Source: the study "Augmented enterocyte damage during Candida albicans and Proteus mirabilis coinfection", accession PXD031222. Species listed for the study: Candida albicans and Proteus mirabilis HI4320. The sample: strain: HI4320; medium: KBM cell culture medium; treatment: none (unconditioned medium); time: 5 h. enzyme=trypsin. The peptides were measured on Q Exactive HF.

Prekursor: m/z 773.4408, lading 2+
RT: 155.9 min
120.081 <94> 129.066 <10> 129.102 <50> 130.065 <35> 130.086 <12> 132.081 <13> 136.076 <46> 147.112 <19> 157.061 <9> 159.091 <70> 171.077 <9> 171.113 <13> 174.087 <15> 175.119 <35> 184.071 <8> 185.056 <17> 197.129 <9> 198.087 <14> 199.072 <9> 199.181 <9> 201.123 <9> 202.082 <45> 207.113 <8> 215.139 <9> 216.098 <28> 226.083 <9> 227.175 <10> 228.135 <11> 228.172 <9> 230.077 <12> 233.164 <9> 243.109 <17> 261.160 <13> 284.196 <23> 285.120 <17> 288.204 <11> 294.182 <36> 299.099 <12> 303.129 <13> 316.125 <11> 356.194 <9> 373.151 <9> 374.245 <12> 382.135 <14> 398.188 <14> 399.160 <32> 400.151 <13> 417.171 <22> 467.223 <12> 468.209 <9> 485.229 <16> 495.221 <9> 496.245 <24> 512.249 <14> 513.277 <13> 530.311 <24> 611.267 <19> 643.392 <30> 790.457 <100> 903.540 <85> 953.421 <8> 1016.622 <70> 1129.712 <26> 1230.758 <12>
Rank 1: NSNTLLIFINQIR
Posterior probability: 99%
Modified residues: none
Calculated mass: 1544.8675 Da
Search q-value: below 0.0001
Protein's organism: Proteus mirabilis
What each peak is:
175.119,y1
288.204,y2
530.311,y4
643.392,y5
790.457,y6
903.540,y7
1016.622,y8
1129.712,y9
1230.758,y10
202.082,b2
316.125,b3
417.171,b4
513.277,y4-NH3
184.071,b2-H2O
185.056,b2-NH3
299.099,b3-NH3
399.160,b4-H2O
400.151,b4-NH3
512.249,b5-H2O
174.087,a2
197.129,TL-H2O internal
198.087,NT-H2O internal
199.181,LL-CO internal
215.139,TL internal
216.098,NT internal
227.175,LL internal
228.135,IN internal
233.164,IF-CO internal
243.109,NQ internal
261.160,IF internal
285.120,SNT-H2O internal
303.129,SNT internal
356.194,INQ internal
374.245,LIF internal
120.081,immonium F